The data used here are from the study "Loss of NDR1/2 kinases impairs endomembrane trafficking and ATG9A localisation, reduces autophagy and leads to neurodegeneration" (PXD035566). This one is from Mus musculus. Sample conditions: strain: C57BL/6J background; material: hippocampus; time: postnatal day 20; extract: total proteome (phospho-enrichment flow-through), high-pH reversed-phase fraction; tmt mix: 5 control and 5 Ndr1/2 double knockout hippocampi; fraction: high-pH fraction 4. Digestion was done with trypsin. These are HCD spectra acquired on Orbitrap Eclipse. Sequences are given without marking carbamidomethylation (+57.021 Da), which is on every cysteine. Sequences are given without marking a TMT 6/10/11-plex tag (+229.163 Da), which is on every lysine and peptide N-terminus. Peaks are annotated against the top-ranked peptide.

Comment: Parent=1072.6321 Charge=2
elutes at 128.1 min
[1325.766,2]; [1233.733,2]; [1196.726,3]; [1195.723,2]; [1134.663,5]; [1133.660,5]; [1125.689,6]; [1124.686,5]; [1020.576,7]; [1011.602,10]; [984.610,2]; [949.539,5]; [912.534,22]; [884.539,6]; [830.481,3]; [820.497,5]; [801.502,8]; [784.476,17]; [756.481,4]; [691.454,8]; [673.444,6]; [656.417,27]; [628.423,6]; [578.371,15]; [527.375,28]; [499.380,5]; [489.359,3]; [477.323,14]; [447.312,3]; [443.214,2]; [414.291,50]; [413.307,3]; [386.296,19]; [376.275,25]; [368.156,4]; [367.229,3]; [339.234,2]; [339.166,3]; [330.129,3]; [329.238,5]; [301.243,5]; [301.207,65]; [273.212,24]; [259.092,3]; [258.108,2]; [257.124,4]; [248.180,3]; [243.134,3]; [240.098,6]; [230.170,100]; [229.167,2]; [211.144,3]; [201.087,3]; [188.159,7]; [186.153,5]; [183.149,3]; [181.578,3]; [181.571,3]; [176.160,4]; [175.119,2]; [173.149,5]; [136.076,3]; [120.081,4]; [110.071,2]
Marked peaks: 376.275 = y1 +K, 477.323 = y2 +T, 578.371 = y3 +T, 691.454 = y4 +L, 820.497 = y5 +E, 949.539 = y6 +E, 1020.576 = y7 +A, 1133.660 = y8 +L, 301.207 = b1 +A, 414.291 = b2 +I, 527.375 = b3 +L, 656.417 = b4 +E, 784.476 = b5 +Q, 912.534 = b6 +Q, 1011.602 = b7 +V, 1124.686 = b8 +L, 1195.723 = b9 +A, 673.444 = y4-H2O, 273.212 = a1, 386.296 = a2, 499.380 = a3, 628.423 = a4, 756.481 = a5, 884.539 = a6, 201.087 = int. AE, 240.098 = int. EQ-H2O, 243.134 = int. LE, 257.124 = int. QQ, 258.108 = int. EQ, 259.092 = int. EE, 330.129 = int. AEE, 443.214 = int. LAEE, 230.170 = intact tag, 1125.689 = b8 isotope, 1134.663 = y8 isotope, 1196.726 = b9 isotope
Suggested sequence: AILEQQVLAEELTTK 99%
Mods: only the fixed ones
Chemical formula: C90[13C]8H168N20[15N]2O30
Monoisotopic mass: 2143.2506 Da
Error: -0.4 ppm
Matched intensity: 84%
Cleavages seen: 14 of 14
From protein: Microtubule-actin cross-linking factor 1, isoforms 1/2/3/4 (Macf1, Q9QXZ0)
Protein positions: 1463-1477
Species: Mus musculus
Precursor neutral mass: 2143.250 Da